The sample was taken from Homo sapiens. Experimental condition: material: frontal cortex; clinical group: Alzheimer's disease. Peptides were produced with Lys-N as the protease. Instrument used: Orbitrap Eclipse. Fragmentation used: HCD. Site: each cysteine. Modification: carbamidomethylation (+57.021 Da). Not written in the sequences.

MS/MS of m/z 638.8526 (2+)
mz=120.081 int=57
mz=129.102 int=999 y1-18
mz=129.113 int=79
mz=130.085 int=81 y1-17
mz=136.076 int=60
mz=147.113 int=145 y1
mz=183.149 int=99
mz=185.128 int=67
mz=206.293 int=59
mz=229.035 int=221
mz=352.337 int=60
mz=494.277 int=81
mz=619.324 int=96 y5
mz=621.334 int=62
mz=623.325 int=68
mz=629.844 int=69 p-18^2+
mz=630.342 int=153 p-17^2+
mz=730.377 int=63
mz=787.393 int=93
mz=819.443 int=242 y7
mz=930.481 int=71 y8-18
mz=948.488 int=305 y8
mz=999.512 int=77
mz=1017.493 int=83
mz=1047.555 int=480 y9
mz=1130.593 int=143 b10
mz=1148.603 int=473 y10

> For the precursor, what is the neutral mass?
Evaluating 2 × (m/z − 1.00728) gives 1275.691 Da.

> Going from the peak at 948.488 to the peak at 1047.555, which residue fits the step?
The separation is 99.067, consistent with valine (V) at residue mass 99.068.

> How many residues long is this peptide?
Length: 11 residues.

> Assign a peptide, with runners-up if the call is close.
KTVESLEETLK [high, 99%]